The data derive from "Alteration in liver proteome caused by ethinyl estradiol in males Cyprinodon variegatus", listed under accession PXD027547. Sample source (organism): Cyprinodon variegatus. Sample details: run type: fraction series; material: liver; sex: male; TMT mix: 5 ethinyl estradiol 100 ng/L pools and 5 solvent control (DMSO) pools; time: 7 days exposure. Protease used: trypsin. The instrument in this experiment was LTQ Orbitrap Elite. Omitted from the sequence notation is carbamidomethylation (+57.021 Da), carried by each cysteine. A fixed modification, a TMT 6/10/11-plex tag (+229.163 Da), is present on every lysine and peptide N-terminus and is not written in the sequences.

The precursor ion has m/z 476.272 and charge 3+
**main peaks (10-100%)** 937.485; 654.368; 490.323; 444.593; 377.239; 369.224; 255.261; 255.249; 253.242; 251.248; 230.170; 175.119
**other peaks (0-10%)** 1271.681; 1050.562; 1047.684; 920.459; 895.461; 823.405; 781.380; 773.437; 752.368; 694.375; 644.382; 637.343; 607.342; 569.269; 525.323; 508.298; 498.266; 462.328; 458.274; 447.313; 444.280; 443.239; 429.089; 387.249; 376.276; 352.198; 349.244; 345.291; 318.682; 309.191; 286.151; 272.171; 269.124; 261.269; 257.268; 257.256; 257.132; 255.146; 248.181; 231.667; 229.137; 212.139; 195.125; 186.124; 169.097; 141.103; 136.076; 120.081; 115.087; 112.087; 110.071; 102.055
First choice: FIPADERPPR
Assignment confidence: 0.99
Not ruled out: none found
Modified residues: only the fixed ones; Monoisotopic mass: 1425.7931 Da; Backbone bonds with an ion: 7 of 9; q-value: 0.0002; Precursor neutral mass: 1425.794 Da
Matched peaks: [(175.12, "y1"), (272.17, "y2"), (369.22, "y3"), (525.32, "y4"), (654.37, "y5"), (937.49, "y8"), (1050.56, "y9"), (377.24, "b1"), (490.32, "b2"), (773.44, "b5"), (255.15, "y2-NH3"), (352.20, "y3-NH3"), (508.30, "y4-NH3"), (637.34, "y5-NH3"), (318.68, "y5-H2O++"), (752.37, "y6-NH3"), (823.41, "y7-NH3"), (920.46, "y8-NH3"), (349.24, "a1"), (462.33, "a2"), (569.27, "PADER internal"), (102.06, "imm(E)"), (112.09, "imm(R-NH3)"), (120.08, "imm(F)"), (230.17, "intact tag")]